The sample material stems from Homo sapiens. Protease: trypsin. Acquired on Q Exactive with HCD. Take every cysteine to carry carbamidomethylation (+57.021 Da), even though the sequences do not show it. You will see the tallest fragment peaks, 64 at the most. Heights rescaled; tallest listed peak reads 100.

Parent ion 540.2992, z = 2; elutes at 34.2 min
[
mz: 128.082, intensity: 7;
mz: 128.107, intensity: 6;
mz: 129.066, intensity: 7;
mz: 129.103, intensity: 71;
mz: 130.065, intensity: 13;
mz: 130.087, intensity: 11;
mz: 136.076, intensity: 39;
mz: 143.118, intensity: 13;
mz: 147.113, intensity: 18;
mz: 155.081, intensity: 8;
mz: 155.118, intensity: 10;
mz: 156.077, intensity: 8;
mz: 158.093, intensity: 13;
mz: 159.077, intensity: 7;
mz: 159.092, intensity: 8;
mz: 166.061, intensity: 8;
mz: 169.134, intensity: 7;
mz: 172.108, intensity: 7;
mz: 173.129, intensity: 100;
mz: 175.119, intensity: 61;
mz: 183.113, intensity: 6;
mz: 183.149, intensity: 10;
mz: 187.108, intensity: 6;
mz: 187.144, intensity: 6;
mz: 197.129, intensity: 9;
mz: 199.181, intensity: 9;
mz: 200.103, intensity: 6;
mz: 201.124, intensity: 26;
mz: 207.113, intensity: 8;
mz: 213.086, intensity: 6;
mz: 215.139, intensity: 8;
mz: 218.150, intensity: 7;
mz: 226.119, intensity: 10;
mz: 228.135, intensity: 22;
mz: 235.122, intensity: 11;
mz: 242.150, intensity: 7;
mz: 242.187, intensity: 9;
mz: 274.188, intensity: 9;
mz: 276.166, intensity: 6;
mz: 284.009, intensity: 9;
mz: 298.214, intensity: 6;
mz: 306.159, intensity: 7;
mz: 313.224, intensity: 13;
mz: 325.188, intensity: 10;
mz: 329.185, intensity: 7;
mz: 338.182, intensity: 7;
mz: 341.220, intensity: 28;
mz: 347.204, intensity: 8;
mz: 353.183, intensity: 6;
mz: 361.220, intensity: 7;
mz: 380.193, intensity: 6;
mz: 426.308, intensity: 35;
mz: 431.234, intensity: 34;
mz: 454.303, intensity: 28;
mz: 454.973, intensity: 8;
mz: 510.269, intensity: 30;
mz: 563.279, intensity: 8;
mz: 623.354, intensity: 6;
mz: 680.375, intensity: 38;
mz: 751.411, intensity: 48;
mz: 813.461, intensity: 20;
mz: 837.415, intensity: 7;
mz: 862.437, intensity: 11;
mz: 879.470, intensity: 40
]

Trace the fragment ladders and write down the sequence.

Given a precursor m/z of 540.2992 and a charge of 2+, the neutral mass equals 1078.584 Da.

The y series is read from the C-terminus and starts from water plus a proton (19.018):
y1 175.119: +156.101 = R
y2 276.166: +101.047 = T
y3 347.204: +71.038 = A
y4 510.269: +163.065 = Y
y5 623.354: +113.085 = L/I
y6 680.375: +57.021 = G
y7 751.411: +71.036 = A
y8 879.470: +128.059 = Q
Last y -> MH+ (whole peptide): 200.12 = tentatively L/I + S, or T + V, order unknown

b ladder (N-terminus first), start = proton (1.007):
b2 201.124: +200.117 = tentatively L/I + S, or T + V, order unknown
b3 329.185: +128.061 = Q

Combined: (200.117 Da)QAGLYATR. These steps give only the mass of each gap. I and L are not distinguished.

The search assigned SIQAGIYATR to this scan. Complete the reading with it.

The gap of 200.117 is SI, calculated 200.116.
Peptide mass: 1078.577 Da (calculated).

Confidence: 99%
Interpreted peaks: 129.066 = internal-AG; 136.076 = imm Y; 158.093 = y1-NH3; 172.108 = internal-QA-CO; 173.129 = a2; 175.119 = y1; 183.113 = b2-H2O; 200.103 = internal-QA; 201.124 = b2; 242.150 = internal-IQ; 276.166 = y2; 329.185 = b3; 347.204 = y3; 431.234 = y8-H2O²⁺; 510.269 = y4; 623.354 = y5; 680.375 = y6; 751.411 = y7; 862.437 = y8-NH3; 879.470 = y8